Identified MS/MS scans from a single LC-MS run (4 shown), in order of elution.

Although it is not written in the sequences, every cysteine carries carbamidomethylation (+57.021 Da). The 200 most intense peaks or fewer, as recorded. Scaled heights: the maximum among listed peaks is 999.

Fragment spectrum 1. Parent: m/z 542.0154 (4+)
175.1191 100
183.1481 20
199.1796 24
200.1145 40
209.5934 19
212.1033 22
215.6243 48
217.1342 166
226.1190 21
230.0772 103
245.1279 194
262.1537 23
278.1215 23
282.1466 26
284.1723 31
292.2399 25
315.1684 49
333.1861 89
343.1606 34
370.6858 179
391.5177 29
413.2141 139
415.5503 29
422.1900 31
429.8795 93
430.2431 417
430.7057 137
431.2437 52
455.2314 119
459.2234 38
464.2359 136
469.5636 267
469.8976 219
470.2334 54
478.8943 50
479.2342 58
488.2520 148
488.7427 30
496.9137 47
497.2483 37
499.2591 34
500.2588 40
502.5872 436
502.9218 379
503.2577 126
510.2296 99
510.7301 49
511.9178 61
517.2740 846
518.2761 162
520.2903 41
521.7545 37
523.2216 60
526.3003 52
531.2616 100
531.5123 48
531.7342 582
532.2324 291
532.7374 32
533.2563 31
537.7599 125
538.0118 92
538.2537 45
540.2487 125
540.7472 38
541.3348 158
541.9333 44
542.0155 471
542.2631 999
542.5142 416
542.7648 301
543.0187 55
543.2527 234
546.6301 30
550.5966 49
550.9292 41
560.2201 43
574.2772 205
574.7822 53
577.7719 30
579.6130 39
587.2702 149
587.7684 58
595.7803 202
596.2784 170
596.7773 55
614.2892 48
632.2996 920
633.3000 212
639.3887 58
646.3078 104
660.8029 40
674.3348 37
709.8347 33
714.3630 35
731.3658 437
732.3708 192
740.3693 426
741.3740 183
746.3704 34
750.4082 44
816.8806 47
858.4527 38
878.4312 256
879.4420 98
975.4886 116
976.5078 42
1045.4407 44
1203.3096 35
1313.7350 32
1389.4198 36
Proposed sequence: [Carbamyl]-RPRYEDSDKPFVDSPASR (99%)
Modified residues: carbamylation on the N-terminus
Formula: C92H141N29O32
Calculated mass: 2164.0297 Da
Error: +1.3 ppm
From protein: Pre-mRNA cleavage complex 2 protein Pcf11 (PCF11, O94913)
Position in protein: 715-732
Marked peaks: y1 +R (175.1191) | y2 +S (262.1537) | y3 +A (333.1861) | y4 +P (430.2431) | y4^2 (215.6243) | y5 +S (517.2740) | y6 +D (632.2996) | y7 +V (731.3658) | y8 +F (878.4312) | y9 +P (975.4886) | y9^2 (488.2520) | b1 +[Carbamyl]-R (200.1145) | b6^2 (430.7057) | b8^2 +SD (531.7342) | b9^2 +K (595.7803) | b10^3 +P (429.8795) | b11^3 +F (478.8943) | b12^3 +V (511.9178) | y2-NH3 (245.1279) | y4-NH3 (413.2141) | y5-H2O (499.2591) | y6-H2O (614.2892) | y9-H2O^2 (479.2342) | b6-NH3^2 (422.1900) | b8-NH3 (1045.4407) | b8-NH3^2 (523.2216) | b9-NH3^2 (587.2702) | prec-NH3^4 (537.7599) | prec^4 (542.0155) | int. SPAS (343.1606) | int. PFVD (459.2234) | y4 M+1 (431.2437) | y5 M+1 (518.2761) | b8^2 M+1 (532.2324) | b8^2 M+2 (532.7374) | prec-NH3^4 M+1 (538.0118) | prec^4 M+1 (542.2631) | prec^4 M+2 (542.5142) | prec^4 M+3 (542.7648) | b9-NH3^2 M+1 (587.7684) | b9^2 M+1 (596.2784) | b9^2 M+2 (596.7773) | y6 M+1 (633.3000) | y7 M+1 (732.3708) | y8 M+1 (879.4420)

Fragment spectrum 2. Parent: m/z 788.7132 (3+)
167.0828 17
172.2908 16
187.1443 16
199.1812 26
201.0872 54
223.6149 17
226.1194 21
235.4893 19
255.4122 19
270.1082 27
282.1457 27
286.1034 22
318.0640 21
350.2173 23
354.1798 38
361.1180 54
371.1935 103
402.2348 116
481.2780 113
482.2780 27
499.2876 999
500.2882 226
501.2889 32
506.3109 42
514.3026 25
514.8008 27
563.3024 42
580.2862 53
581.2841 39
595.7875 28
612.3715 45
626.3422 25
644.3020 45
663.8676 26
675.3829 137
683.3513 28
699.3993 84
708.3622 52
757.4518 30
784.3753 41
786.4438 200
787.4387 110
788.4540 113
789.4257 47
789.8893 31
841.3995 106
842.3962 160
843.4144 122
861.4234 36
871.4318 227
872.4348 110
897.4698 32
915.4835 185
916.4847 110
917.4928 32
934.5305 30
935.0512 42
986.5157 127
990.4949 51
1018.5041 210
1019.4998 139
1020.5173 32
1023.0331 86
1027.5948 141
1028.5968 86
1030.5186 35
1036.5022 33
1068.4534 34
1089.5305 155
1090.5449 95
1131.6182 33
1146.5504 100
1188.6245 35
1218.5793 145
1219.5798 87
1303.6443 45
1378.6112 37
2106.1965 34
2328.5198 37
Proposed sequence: VLHGVSDYFAECAESSLPPSAK (99%)
Modified residues: only the fixed ones
Formula: C104H158N26O35S
Calculated mass: 2363.1104 Da
Error: +3.1 ppm
From protein: Protein SLX4IP (SLX4IP, Q5VYV7)
Position in protein: 139-160
Marked peaks: y4 (402.2348) | y5 +P (499.2876) | y6 +L (612.3715) | y7 +S (699.3993) | y8 +S (786.4438) | y9 +E (915.4835) | y10 +A (986.5157) | y11 +C (1146.5504) | b3 +VLH (350.2173) | b5 +GV (506.3109) | b7 +SD (708.3622) | b8 +Y (871.4318) | b9 +F (1018.5041) | b10 +A (1089.5305) | b11 +E (1218.5793) | b12 +C (1378.6112) | y5-H2O (481.2780) | y9-H2O (897.4698) | int. AE (201.0872) | int. PPS (282.1457) | int. AEC (361.1180) | y5-H2O M+1 (482.2780) | y5 M+1 (500.2882) | y5 M+2 (501.2889) | b8 M+1 (872.4348) | y9 M+1 (916.4847) | y9 M+2 (917.4928) | b9 M+1 (1019.4998) | b11 M+1 (1219.5798)

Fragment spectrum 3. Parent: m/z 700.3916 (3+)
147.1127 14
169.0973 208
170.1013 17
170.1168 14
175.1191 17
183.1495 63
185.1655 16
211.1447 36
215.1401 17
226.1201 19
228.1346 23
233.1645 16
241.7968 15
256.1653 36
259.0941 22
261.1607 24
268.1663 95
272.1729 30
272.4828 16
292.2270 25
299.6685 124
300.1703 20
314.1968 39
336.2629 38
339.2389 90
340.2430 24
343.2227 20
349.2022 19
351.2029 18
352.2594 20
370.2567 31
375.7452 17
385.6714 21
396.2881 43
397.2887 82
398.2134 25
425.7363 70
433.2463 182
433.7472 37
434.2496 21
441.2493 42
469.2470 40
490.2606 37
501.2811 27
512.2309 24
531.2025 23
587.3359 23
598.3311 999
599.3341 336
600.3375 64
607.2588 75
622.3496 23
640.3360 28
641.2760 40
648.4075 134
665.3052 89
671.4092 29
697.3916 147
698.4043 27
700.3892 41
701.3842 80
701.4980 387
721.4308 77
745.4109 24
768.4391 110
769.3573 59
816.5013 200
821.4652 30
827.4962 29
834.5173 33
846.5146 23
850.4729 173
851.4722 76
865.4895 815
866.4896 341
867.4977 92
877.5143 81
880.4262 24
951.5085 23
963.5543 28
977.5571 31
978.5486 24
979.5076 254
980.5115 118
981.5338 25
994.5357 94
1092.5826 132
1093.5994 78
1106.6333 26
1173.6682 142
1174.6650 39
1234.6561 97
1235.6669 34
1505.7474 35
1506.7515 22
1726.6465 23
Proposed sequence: [Carbamyl]-VLPIKPADVEEPAVPQTPR (98%)
Modified residues: carbamylation on the N-terminus
Formula: C94H155N25O29
Calculated mass: 2098.1423 Da
Error: +5.1 ppm
From protein: RNA-binding protein 33 (RBM33, Q96EV2)
Position in protein: 930-948
Marked peaks: y1 +R (175.1191) | y2 +P (272.1729) | y4 +QT (501.2811) | y5 +P (598.3311) | y5^2 (299.6685) | y6 +V (697.3916) | y6^2 (349.2022) | y7 +A (768.4391) | y8 +P (865.4895) | y8^2 (433.2463) | y9 +E (994.5357) | y14 (1505.7474) | b2 +[Carbamyl]-VL (256.1653) | b8 (877.5143) | b11 +VEE (1234.6561) | prec^3 (700.3892) | int. PA (169.0973) | int. LP-CO (183.1495) | int. LP (211.1447) | int. PQ (226.1201) | int. EE (259.0941) | int. PAV (268.1663) | int. PIK (339.2389) | int. PADVEE (641.2760) | int. PA M+1 (170.1013) | y5^2 M+1 (300.1703) | int. PIK M+1 (340.2430) | y8^2 M+1 (433.7472) | y8^2 M+2 (434.2496) | y5 M+1 (599.3341) | y5 M+2 (600.3375) | y8 M+1 (866.4896) | y8 M+2 (867.4977) | b11 M+1 (1235.6669) | y14 M+1 (1506.7515)

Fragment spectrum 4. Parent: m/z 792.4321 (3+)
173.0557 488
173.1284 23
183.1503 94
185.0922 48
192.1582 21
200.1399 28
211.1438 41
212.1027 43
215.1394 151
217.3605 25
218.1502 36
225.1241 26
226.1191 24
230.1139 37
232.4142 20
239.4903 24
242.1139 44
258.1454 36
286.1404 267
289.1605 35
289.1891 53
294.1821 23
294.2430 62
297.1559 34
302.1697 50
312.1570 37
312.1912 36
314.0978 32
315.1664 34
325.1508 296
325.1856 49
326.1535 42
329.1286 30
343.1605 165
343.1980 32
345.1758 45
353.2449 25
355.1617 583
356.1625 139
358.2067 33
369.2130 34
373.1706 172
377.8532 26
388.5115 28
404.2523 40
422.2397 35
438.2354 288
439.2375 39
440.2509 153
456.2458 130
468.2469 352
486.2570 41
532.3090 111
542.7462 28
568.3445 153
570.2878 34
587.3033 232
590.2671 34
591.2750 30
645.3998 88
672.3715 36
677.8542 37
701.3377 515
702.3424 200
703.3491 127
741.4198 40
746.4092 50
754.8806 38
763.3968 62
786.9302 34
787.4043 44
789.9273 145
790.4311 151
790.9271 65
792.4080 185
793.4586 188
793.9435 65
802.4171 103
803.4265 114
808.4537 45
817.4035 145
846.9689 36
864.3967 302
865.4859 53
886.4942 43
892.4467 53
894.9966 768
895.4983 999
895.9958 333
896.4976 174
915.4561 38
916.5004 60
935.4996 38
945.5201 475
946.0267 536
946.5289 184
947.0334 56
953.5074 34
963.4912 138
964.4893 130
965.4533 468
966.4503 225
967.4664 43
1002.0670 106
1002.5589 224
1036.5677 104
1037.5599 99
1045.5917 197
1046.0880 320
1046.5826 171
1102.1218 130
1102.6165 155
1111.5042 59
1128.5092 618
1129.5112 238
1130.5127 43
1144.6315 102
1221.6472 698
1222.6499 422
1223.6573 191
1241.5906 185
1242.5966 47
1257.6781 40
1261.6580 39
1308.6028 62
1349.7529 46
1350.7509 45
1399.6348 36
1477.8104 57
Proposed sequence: [Carbamyl]-ELSLTPITGAKPSATGYLGSVAAK (99%)
Modified residues: carbamylation on the N-terminus
Formula: C105H175N27O35
Calculated mass: 2374.2744 Da
Error: +0.0 ppm
From protein: Protein Wiz (WIZ, O95785)
Position in protein: 1333-1356
Marked peaks: y2 +AK (218.1502) | y3 +A (289.1891) | y6 +GSV (532.3090) | y7 +L (645.3998) | y8 +Y (808.4537) | y9 +G (865.4859) | y13 (1221.6472) | y14 +K (1349.7529) | y16 +GA (1477.8104) | y17^2 +T (789.9273) | y19^2 +PI (894.9966) | y20^2 +T (945.5201) | y21^2 +L (1002.0670) | y22^2 +S (1045.5917) | y23^2 +L (1102.1218) | b1 +[Carbamyl]-E (173.0557) | b2 +L (286.1404) | b3 +S (373.1706) | b4 +L (486.2570) | b5 +T (587.3033) | y2-H2O (200.1399) | y19-NH3^2 (886.4942) | y22-H2O^2 (1036.5677) | b3-H2O (355.1617) | b4-H2O (468.2469) | a2 (258.1454) | a3 (345.1758) | int. PI-CO (183.1503) | int. PS (185.0922) | int. PI (211.1438) | int. TGA-H2O (212.1027) | int. LT (215.1394) | int. TGA (230.1139) | int. LTP-H2O (294.1821) | int. SLT (302.1697) | int. LTP (312.1912) | int. GSVA (315.1664) | int. ITGA (343.1980) | int. TGAK (358.2067) | int. PITG (369.2130) | int. PITGA (440.2509) | int. PITGAK (568.3445) | b3-H2O M+1 (356.1625) | y17^2 M+1 (790.4311) | y17^2 M+2 (790.9271) | y19^2 M+1 (895.4983) | y19^2 M+2 (895.9958) | y19^2 M+3 (896.4976) | y20^2 M+1 (946.0267) | y20^2 M+2 (946.5289) | y20^2 M+3 (947.0334) | y22^2 M+1 (1046.0880) | y22^2 M+2 (1046.5826) | y23^2 M+1 (1102.6165) | y13 M+1 (1222.6499) | y13 M+2 (1223.6573) | y14 M+1 (1350.7509)
Apparently also in the isolation window: EIVKFEPQVDTEAEDMISAVK [z=3] - y4 (404.2523) | b6 (746.4092) | y8 (892.4467) | y12 (1308.6028)

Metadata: Source species: Homo sapiens. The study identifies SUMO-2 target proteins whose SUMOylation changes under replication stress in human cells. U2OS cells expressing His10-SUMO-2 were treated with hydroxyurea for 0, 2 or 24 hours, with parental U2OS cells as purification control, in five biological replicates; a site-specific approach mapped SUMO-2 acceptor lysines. The sample: strain: U2OS; treatment: hydroxyurea; time: 2 h; extract: His10-SUMO-2 conjugate purification (denaturing). Proteolysis: trypsin. Fragmented by HCD.